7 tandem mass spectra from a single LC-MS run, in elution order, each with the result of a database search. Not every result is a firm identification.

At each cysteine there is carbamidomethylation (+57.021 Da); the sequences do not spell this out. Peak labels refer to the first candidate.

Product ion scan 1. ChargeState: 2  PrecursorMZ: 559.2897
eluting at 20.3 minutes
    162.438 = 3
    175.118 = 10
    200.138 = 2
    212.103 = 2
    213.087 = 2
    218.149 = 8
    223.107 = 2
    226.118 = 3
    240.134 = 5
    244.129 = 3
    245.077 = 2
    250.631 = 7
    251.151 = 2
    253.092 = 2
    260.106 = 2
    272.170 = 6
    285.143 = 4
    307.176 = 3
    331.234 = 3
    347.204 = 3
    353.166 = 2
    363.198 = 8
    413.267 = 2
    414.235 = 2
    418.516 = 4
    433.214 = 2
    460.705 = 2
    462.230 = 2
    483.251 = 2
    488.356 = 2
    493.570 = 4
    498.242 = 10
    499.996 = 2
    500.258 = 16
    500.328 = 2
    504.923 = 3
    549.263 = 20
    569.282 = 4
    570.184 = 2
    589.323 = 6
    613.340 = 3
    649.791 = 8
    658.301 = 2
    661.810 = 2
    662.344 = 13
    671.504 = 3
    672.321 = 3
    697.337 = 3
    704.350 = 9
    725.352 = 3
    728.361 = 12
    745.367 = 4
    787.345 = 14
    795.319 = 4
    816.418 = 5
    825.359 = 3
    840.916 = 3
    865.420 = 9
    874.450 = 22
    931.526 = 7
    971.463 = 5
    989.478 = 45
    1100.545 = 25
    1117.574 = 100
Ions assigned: {"y2 +AK": 218.149, "y3 +I": 331.234, "y5 +EE": 589.323, "y6 +D": 704.350, "y8 +GI": 874.450, "y9 +D": 989.478, "b2 +KD": 244.129, "b4 +GI": 414.235, "b6 +DE": 658.301, "b7 +E": 787.345, "b9 +IA": 971.463, "y2-H2O": 200.138, "b2-H2O": 226.118, "parent": 1117.574}
Potential peptides:
  KDGIDEEIAK (99%)

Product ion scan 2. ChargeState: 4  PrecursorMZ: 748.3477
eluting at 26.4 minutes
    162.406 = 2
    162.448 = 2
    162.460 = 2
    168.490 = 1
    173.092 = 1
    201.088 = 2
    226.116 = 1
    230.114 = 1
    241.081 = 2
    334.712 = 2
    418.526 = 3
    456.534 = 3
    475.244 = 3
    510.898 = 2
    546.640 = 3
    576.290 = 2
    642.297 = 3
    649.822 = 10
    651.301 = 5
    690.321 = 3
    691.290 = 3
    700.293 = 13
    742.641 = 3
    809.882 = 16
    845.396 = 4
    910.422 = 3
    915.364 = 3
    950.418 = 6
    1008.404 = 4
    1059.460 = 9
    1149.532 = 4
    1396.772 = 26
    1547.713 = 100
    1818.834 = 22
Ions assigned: {"y5": 475.244, "y12": 1149.532, "y14^2 +TE": 690.321, "y16 +PA": 1547.713, "y17^2 +A": 809.882, "y18^2 +A": 845.396, "y19 +E": 1818.834, "b11": 1059.460, "b13^2 +IE": 651.301, "b2-H2O": 241.081, "b13-H2O^2": 642.297, "internal AT": 173.092, "internal EA": 201.088}
Potential peptides:
  EEAAKTEAGDGIEAAPATEGDATKSDGEAAK (90%)

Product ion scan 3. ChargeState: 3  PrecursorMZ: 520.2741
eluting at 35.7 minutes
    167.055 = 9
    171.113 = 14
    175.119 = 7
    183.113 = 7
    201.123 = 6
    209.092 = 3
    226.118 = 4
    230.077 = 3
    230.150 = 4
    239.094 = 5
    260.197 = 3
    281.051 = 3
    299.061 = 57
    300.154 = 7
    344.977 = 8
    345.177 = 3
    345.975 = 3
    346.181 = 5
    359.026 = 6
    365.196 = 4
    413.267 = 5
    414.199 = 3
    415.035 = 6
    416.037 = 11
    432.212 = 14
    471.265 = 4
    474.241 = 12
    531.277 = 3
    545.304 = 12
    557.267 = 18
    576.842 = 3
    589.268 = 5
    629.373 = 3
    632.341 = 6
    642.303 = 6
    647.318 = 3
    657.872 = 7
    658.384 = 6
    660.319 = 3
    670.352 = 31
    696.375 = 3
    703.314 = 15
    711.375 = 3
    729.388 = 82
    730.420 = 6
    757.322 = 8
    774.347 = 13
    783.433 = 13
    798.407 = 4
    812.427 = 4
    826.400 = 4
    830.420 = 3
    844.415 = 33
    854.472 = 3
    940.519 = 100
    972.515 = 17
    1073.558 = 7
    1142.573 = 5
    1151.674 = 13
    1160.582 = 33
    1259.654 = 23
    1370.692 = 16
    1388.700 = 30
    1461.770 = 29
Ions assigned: {"y1 +R": 175.119, "y4 +LQE": 545.304, "y5 +S": 632.341, "y6 +P": 729.388, "y6^2": 365.196, "y7 +D": 844.415, "y8 +K": 972.515, "y9 +T": 1073.558, "y10 +S": 1160.582, "y11 +V": 1259.654, "y12 +E": 1388.700, "b2 +GL": 171.113, "b3 +E": 300.154, "b8": 830.420, "y6-H2O": 711.375, "y7-H2O": 826.400, "y7-NH3^2": 414.199, "y10-H2O": 1142.573, "y12-H2O": 1370.692, "internal SL-H2O": 183.113, "internal SL": 201.123, "internal TK": 230.150, "internal TKD": 345.177, "internal STKD": 432.212}
Potential peptides:
  GLEVSTKDPSLQER (99%)

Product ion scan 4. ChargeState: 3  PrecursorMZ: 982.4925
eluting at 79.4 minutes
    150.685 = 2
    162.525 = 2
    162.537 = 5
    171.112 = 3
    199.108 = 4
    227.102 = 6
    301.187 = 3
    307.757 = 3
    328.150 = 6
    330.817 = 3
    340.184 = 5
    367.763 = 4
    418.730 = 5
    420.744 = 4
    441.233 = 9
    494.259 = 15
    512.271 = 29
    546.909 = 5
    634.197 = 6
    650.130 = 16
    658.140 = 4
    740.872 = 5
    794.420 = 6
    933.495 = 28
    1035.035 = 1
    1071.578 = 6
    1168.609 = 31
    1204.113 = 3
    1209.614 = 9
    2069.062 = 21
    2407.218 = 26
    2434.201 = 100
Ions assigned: {"y23": 2434.201, "b2 +TP": 199.108, "b3 +E": 328.150, "b4 +L": 441.233, "b5 +A": 512.271, "y20-H3PO4": 2069.062, "y20-H3PO4^2": 1035.035, "y23-H3PO4^2": 1168.609, "b5-H2O": 494.259, "b24-H3PO4^2": 1209.614, "a2": 171.112, "internal PE": 227.102, "internal PEL": 340.184}
Potential peptides:
  TPELAPVAPSATDSKPVSEFRPAS[+79.9663]PVSK (60%)
  TPELAPVAPSATDSKPVS[+79.9663]EFRPASPVSK (10%)
  TPELAPVAPSATDSKPVSEFRPASPVS[+79.9663]K (10%)

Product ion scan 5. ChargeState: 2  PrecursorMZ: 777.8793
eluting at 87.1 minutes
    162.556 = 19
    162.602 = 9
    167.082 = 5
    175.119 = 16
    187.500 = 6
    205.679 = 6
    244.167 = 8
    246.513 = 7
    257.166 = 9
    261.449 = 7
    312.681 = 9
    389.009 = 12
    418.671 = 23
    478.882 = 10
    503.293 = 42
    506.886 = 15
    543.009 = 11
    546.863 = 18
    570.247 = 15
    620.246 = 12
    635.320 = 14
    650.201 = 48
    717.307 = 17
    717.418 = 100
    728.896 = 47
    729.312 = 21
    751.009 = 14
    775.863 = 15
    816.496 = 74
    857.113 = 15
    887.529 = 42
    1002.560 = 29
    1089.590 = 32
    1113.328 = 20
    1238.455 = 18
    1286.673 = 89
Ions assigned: {"y1 +R": 175.119, "y4 +QSI": 503.293, "y6 +TI": 717.418, "y7 +V": 816.496, "y8 +A": 887.529, "y9 +D": 1002.560, "y10 +S": 1089.590, "y12-H3PO4": 1286.673, "b6-H3PO4": 570.247, "parent-H3PO4^2": 728.896}
Potential peptides:
  LGS[+79.9663]QSDAVTIQSIR (95%)

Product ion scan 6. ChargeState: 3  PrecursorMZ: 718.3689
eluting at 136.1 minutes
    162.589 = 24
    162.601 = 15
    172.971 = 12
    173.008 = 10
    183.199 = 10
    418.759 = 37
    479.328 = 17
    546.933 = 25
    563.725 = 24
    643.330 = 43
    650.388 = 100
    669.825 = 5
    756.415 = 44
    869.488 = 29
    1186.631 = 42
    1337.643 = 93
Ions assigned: {"y5": 643.330, "y6 +I": 756.415, "y7 +L": 869.488, "y10 +GPY": 1186.631}
Potential peptides:
  RTSS[+79.9663]LGAITGPYLIGQWPR (20%)
  RTS[+79.9663]SLGAITGPYLIGQWPR (20%)
  RT[+79.9663]SSLGAITGPYLIGQWPR (10%)

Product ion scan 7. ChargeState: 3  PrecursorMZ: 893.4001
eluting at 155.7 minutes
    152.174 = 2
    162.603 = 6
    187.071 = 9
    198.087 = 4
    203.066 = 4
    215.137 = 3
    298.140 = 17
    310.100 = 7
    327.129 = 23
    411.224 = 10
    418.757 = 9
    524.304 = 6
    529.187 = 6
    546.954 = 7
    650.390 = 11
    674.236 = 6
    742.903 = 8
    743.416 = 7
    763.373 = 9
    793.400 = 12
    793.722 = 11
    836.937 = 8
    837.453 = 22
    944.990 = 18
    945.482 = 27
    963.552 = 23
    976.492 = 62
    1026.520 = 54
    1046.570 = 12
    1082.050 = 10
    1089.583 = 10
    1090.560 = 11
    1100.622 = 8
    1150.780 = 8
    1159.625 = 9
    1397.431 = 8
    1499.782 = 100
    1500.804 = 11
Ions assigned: {"y8": 963.552, "y9 +H": 1100.622, "y13^2": 742.903, "y15^2 +ST": 836.937, "y17^2 +TD": 944.990, "y18^2 +Y": 1026.520, "b2 +DS": 203.066, "y19-H2O^2": 1082.050, "b5-H3PO4": 529.187}
Potential peptides:
  DSS[+79.9663]QEYTDSTGIDVHEFLVNTLK (65%)
  DS[+79.9663]SQEYTDSTGIDVHEFLVNTLK (25%)

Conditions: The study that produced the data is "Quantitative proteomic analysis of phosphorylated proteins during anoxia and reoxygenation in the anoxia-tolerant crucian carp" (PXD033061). Sample organism: Carassius carassius. The study asks how protein phosphorylation in the brain and liver of the anoxia-tolerant crucian carp changes during anoxia and reoxygenation. Fish were kept 5 days in normoxia, 5 days in anoxia, or 5 days in anoxia followed by 1 day of reoxygenation, and phosphopeptides were quantified label-free. This deposit holds only brain runs. Conditions of this sample: material: brain; extract: phosphopeptides (TiO2 enrichment). The enzyme used for digestion was trypsin. Instrument of acquisition: Q Exactive.